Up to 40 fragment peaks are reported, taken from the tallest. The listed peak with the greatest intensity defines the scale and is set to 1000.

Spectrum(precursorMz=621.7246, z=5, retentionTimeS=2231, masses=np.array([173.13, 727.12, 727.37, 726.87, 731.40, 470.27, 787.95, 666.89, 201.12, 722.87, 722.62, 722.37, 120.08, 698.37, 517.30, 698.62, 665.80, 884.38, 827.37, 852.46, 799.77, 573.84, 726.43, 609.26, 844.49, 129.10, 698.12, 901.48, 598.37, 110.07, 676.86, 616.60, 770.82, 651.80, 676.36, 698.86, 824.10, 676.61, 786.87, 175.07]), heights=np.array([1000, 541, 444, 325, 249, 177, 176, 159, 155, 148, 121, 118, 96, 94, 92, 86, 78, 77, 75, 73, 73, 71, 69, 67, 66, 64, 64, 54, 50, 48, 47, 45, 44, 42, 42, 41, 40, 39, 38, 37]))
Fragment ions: 470.27: y4+; 598.37: y5+ +K; 726.43: y6+ +Q; 517.30: y9++ +GHL; 573.84: y10++ +L; 666.89: y11++ +W; 731.40: y12++ +E; 787.95: y13++ +L; 844.49: y14++ +L; 799.77: y20+++; 852.46: y22+++ +SA; 901.48: y23+++ +F; 201.12: b2+ +SI; 827.37: b8-H2O+; 173.13: a2+; 110.07: immonium H; 120.08: immonium F
ID: SIDSFSAHADKEELLEWLGHLQKPPTR
Match confidence: 99%
Could also be: -
Chemical formula: C139H214N38O43
Mass error: +4.5 ppm
Matched intensity: 50%
Bond coverage: 13 of 26
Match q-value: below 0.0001
Source protein: Metallo-beta-lactamase family protein (SAMN02745219_00658, A0A1M6CFG6)
Position in protein: 400-426
Precursor neutral mass: 3103.587 Da
Residues whose order the peaks leave open: S1-I2, D3-S4, S6-A7, H8-E13, G19-L21, P24-R27

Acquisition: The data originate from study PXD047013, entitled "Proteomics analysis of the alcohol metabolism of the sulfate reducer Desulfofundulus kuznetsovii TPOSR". Material from Desulfofundulus sp. TPOSR was analysed. The sample: strain: TPOSR (DSM 110707); genome: GCF_011393055.1; material: cells; treatment: lactate (20 mM) as electron donor; time: mid-exponential phase. Digestion was done with trypsin. Tandem mass spectra were obtained on Orbitrap Exploris 480 by means of HCD fragmentation.